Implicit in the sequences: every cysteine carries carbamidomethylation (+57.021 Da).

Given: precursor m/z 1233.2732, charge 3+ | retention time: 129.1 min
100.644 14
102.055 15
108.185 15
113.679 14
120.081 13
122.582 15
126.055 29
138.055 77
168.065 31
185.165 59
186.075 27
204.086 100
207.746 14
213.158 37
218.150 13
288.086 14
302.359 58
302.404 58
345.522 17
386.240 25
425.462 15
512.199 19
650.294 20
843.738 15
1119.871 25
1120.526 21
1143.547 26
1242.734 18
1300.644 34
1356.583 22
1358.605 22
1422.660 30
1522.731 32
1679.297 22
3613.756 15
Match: LVEPTDSLEDSLLSSRPEFILGPEGEEEENPAAK
ID confidence: 0.60
Close rivals: none of these (confidence 0.40)
Labelled peaks: 218.150: y2, 386.240: y4, 650.294: y12(2+), 1356.583: y13, 1143.547: y21(2+), 213.158: b2, 185.165: a2, 102.055: Imm-E, 120.081: Imm-F

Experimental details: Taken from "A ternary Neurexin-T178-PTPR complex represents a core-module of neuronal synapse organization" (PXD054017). The study's record names Mus musculus and Rattus norvegicus. Sample details: material: brain membrane fraction; treatment: none (input membranes); method: Q Exactive HF-X, HCD top25. Protease for the digest: trypsin. Fragmentation was carried out by HCD.